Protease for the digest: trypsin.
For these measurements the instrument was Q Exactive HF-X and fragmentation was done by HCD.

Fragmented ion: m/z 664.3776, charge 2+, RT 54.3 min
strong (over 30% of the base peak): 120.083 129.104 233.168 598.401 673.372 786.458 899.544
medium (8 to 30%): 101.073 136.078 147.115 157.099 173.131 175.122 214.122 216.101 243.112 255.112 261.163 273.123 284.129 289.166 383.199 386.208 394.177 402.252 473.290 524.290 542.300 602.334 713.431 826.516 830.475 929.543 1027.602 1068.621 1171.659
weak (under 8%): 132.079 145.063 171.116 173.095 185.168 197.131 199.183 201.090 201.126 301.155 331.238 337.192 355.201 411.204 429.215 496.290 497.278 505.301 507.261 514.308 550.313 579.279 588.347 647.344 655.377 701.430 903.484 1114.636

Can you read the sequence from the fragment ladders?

Given a precursor m/z of 664.3776 and a charge of 2+, the neutral mass equals 1326.741 Da.

y ions: C-terminus first, starting mass water plus a proton (19.018):
y1 175.122: +156.104 = R
y2 289.166: +114.044 = N
y3 402.252: +113.086 = L/I
y4 473.290: +71.038 = A
y5 602.334: +129.044 = E
y6 673.372: +71.038 = A
y7 786.458: +113.086 = L/I
y8 899.544: +113.086 = L/I
y9 1027.602: +128.058 = Q
y10 1114.636: +87.034 = S
y11 1171.659: +57.023 = G
From the end of the y ladder to the whole peptide (MH+): 156.09 = maybe R, or G + V; order not shown

b series from the N-terminal end, starting value H+ (1.007):
b? 157.099: +156.092 = maybe R, or G + V; order not shown
b? 214.122: +57.023 = G
b? 301.155: +87.033 = S
b? 429.215: +128.060 = Q
b? 542.300: +113.085 = L/I

Reading, N- to C-terminus: [156.092 Da]GSQLLAEALNR (unresolved stretches are given as masses). Mass does not tell L from I, so L stands for either.

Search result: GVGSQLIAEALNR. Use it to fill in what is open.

- GV: calculated 156.090, observed 156.092
Peptide mass: 1326.726 Da (calculated).

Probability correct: 0.99
Fragment assignments:
| m/z | ion |
|---|---|
| 175.122 | y1 |
| 289.166 | y2 |
| 402.252 | y3 |
| 473.290 | y4 |
| 602.334 | y5 |
| 673.372 | y6 |
| 337.192 | y6++ |
| 786.458 | y7 |
| 899.544 | y8 |
| 1027.602 | y9 |
| 514.308 | y9++ |
| 1114.636 | y10 |
| 1171.659 | y11 |
| 157.099 | b2 |
| 214.122 | b3 |
| 301.155 | b4 |
| 429.215 | b5 |
| 542.300 | b6 |
| 505.301 | y9-H2O++ |
| 411.204 | b5-H2O |
| 524.290 | b6-H2O |
| 129.104 | a2 |
| 145.063 | int GS |
| 216.101 | int SQ |
| 255.112 | int GSQ-H2O |
| 273.123 | int GSQ |
| 386.208 | int GSQL |
| 101.073 | immonium Q |
Another precursor seems to contribute: EATVVELNDLVK (2+, m/z 665.38): y1 147.115, b2 201.090, y5 588.347, y6 701.430, y7 830.475, y8 929.543